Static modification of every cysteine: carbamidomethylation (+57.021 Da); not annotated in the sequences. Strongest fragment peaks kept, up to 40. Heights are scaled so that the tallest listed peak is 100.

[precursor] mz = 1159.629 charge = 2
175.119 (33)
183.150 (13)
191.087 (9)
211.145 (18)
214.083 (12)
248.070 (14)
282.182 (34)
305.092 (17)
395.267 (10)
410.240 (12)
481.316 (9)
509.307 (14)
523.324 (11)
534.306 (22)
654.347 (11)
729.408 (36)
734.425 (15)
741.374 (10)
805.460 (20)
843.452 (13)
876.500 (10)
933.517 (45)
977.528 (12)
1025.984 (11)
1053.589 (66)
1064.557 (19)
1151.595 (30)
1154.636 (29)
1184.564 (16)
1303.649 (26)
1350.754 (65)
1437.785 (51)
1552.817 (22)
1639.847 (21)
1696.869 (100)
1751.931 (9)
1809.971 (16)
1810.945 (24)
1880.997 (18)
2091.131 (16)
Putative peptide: AGVPLALGSDSPVTPLNPWGTLR (prob. 99%)
Mods: none; Chemical formula: C105H168N28O31; Calculated mass: 2317.2430 Da; Matched intensity: 62%; Bond coverage: 13 of 22; Organism: Streptomyces rimosus; Measured neutral mass: 2317.243 Da; Residues whose order the peaks leave open: A1-V3, P4-L5, P12-V13, P15-L16, P18-L22
Interpreted peaks: y1 (175.119) | PL-CO internal (183.150) | PL internal (211.145) | PLA internal (282.182) | PLAL internal (395.267) | a6 (481.316) | b6 (509.307) | y6 (729.408) | y7 (843.452) | y9 (1053.589) | y10 (1154.636) | y12 (1350.754) | y13 (1437.785) | y14 (1552.817) | y15 (1639.847) | y16 (1696.869) | y17 (1809.971) | y18 (1880.997) | y20 (2091.131)

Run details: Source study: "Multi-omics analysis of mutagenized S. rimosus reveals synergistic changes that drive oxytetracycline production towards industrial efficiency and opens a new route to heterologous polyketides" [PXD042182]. Origin (species): Streptomyces rimosus subsp. rimosus. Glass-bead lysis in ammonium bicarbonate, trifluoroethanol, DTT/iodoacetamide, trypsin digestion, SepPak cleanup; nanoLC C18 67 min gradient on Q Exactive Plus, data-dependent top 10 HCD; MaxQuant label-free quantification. Experimental condition: material: cells. Protease for the digest: trypsin. Multiply charged fragments may be listed at their singly charged m/z, since the data were charge-deconvoluted.